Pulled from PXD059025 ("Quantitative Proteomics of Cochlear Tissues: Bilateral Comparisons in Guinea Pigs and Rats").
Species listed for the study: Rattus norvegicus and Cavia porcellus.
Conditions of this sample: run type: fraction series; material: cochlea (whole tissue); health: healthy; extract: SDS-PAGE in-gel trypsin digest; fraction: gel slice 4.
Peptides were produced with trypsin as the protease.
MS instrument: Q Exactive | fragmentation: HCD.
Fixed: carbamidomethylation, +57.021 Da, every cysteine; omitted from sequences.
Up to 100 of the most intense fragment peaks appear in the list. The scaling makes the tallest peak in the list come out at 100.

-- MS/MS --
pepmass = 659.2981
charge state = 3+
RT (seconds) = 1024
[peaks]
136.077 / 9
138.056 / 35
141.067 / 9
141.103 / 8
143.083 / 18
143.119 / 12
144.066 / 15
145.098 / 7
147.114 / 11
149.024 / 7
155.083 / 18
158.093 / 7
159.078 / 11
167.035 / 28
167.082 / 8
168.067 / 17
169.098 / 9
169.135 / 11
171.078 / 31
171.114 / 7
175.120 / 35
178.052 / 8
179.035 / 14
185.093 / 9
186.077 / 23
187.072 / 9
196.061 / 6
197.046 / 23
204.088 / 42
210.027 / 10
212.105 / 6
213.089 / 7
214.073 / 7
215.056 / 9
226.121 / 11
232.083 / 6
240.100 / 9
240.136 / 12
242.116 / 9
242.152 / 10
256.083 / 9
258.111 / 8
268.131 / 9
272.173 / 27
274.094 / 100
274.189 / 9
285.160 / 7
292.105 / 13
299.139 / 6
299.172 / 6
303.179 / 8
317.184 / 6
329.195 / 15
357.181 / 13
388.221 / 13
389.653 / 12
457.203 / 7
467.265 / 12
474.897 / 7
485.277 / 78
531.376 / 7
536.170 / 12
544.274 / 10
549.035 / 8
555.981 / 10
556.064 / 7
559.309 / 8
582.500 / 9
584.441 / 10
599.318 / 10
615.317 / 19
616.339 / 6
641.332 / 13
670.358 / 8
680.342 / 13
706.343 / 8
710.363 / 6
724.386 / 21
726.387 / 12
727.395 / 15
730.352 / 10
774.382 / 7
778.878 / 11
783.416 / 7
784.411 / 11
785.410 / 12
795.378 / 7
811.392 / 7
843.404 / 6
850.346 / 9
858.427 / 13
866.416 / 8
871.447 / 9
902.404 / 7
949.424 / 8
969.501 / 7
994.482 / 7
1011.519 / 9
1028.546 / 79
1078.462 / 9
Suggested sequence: AVSTANPPSGK plus O-linked sugar of composition HexNAc1Hex1NeuAc2 (+947.323 Da), site not determined (90%)
Measured neutral mass: 1974.872 Da
Identified fragments:
138.056 → HexNAc fragment oxonium
143.119 → a2
144.066 → HexNAc fragment oxonium
147.114 → y1
168.067 → HexNAc-2H2O oxonium
171.114 → b2
186.077 → HexNAc-H2O oxonium
204.088 → HexNAc oxonium
240.136 → b3-H2O
242.116 → internal PSG
274.094 → NeuAc-H2O oxonium
292.105 → NeuAc oxonium
388.221 → y4
467.265 → y5-H2O
485.277 → y5
544.274 → b6
599.318 → y6
641.332 → b7
670.358 → y7
858.427 → y9
1028.546 → Y0